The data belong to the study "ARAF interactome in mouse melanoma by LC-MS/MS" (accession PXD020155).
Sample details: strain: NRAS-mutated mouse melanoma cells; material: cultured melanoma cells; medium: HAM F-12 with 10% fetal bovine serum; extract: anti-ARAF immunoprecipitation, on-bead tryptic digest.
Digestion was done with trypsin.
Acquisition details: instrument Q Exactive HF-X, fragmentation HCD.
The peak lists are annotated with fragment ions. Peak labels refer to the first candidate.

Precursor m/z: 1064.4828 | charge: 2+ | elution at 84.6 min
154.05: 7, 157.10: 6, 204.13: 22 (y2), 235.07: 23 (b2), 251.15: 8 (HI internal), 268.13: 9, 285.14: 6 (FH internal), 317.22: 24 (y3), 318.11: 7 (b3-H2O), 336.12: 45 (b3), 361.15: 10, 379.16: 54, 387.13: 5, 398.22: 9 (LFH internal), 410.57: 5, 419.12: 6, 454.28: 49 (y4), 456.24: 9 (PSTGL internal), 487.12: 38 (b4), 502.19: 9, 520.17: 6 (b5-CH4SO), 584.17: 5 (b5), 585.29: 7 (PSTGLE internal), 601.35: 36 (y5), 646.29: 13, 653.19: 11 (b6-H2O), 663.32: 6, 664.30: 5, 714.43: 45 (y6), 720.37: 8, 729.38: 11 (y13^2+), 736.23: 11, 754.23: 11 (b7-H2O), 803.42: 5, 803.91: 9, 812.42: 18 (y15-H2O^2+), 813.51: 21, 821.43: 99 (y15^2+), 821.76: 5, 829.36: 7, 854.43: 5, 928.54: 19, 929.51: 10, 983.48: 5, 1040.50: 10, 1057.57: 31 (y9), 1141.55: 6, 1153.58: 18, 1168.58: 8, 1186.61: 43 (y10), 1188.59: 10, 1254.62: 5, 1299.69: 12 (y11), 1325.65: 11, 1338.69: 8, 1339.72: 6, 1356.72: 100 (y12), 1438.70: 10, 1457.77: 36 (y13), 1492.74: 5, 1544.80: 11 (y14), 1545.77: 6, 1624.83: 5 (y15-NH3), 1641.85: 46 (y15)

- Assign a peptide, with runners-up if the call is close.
  SM[Oxidation]TC[Trioxidation]PSTGLEEDVLFHIGK
Reliability: fairly high
Competing matches: none

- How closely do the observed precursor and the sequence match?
  By calculation the m/z is 1064.4823, which means an error of +0.5 ppm.